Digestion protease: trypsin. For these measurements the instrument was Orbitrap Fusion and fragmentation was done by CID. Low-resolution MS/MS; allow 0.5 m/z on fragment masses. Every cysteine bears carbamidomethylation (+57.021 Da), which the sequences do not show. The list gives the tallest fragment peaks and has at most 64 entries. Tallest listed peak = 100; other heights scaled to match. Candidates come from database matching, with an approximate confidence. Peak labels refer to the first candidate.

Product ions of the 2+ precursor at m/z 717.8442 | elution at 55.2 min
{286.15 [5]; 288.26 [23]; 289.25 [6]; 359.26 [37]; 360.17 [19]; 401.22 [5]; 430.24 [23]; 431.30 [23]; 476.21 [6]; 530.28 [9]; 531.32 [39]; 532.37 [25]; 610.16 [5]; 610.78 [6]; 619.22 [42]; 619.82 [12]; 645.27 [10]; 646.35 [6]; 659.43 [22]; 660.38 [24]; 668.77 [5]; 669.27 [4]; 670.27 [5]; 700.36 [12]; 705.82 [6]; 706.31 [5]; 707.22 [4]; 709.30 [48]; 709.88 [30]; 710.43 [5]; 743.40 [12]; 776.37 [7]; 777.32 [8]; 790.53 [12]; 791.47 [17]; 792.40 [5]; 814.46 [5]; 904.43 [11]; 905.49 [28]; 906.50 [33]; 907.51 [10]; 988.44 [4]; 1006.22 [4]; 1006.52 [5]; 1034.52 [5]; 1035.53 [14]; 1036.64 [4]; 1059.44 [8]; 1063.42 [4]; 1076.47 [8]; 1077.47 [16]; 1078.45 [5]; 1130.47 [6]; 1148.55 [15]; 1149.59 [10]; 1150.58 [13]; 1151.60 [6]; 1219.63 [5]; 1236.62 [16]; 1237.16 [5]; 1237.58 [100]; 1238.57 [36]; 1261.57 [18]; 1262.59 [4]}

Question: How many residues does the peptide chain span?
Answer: Residue count: 13.

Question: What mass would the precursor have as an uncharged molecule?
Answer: 1433.674 Da, found by subtracting 1.00728 from the m/z and multiplying the difference by 2.

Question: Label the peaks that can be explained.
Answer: 288.26 [y2] | 359.26 [y3] | 430.24 [y4] | 531.32 [y5] | 659.43 [y6] | 790.53 [y7] | 905.49 [y8] | 1034.52 [y9] | 1149.59 [y10] | 1236.62 [y11] | 619.22 [y11(2+)] | 286.15 [b3] | 401.22 [b4] | 530.28 [b5] | 645.27 [b6] | 776.37 [b7] | 904.43 [b8] | 1076.47 [b10] | 1219.63 [y11-NH3] | 988.44 [b9-NH3] | 1059.44 [b10-NH3] | 1130.47 [b11-NH3] | 709.30 [precursor-H2O(2+)]

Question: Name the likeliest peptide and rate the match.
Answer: VVSDEDMQTAALR (confidence 99%)

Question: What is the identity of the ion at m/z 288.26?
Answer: The peak at m/z 288.26 belongs to y2, i.e. the last 2 residues (LR), charge 1+.